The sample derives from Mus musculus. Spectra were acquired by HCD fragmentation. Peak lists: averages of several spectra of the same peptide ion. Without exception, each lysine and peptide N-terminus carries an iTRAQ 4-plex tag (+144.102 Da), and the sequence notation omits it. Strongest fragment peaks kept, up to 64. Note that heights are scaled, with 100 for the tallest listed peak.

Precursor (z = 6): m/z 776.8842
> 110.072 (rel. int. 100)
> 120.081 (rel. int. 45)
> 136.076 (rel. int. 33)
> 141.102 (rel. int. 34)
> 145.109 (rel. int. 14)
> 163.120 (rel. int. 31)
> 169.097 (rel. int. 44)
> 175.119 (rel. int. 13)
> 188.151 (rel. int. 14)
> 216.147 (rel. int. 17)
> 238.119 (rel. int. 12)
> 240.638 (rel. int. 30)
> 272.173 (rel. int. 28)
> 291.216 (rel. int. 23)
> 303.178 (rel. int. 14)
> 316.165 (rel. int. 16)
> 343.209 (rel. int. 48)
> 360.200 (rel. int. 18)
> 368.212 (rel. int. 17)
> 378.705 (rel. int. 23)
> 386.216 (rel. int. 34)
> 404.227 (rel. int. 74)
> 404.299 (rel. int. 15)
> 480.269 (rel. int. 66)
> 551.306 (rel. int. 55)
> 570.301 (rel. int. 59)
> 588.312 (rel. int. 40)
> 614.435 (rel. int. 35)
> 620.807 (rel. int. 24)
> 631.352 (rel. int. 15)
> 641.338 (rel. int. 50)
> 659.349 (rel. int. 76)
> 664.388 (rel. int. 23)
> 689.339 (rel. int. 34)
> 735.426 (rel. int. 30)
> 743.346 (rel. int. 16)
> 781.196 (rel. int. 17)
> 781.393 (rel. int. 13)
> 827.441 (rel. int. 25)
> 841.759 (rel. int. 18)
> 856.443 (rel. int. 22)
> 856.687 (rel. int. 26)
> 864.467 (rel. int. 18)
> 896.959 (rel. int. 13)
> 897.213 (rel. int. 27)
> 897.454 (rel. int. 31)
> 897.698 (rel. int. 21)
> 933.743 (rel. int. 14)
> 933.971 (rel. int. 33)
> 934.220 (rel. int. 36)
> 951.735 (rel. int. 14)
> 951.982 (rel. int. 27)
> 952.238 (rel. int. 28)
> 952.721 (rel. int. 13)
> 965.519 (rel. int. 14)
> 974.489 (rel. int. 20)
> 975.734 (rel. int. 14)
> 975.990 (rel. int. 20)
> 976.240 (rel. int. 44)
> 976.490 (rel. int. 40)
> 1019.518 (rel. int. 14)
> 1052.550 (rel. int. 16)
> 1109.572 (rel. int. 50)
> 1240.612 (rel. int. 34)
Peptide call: ASTPSAPAFYSQAPRPPPS[Phospho]PSRPEQHTVIHMGSTEALAHAPR
P(correct): 0.50
Also possible: ASTPSAPAFYSQAPRPPPSPS[Phospho]RPEQHTVIHMGSTEALAHAPR, 0.15; ASTPSAPAFYS[Phospho]QAPRPPPSPSRPEQHTVIHMGSTEALAHAPR, 0.15; ASTPSAPAFYSQAPRPPPSPSRPEQHT[Phospho]VIHMGSTEALAHAPR, 0.10
The peaks do not settle the modification site.
Taxon: Mus musculus
Assignments for the first candidate: 110.072 -> immonium H; 120.081 -> immonium F; 136.076 -> immonium Y; 141.102 -> int(AP-CO); 145.109 -> intact tag; 169.097 -> int(AP); 175.119 -> y(1); 188.151 -> a(1); 216.147 -> b(1); 240.638 -> y(4)++; 272.173 -> y(2); 303.178 -> b(2); 316.165 -> int(PAF); 343.209 -> y(3); 386.216 -> b(3)-H2O; 404.227 -> b(3); 480.269 -> y(4); 551.306 -> y(5); 570.301 -> b(5)-H2O; 588.312 -> b(5); 620.807 -> y(12)++; 631.352 -> a(6); 641.338 -> b(6)-H2O; 659.349 -> b(6); 664.388 -> y(6); 689.339 -> y(13)++; 735.426 -> y(7); 827.441 -> b(8); 864.467 -> y(8); 965.519 -> y(9); 975.990 -> b(18)-NH3++; 976.490 -> b(18)-NH3++ isotope; 1052.550 -> y(10); 1109.572 -> y(11); 1240.612 -> y(12)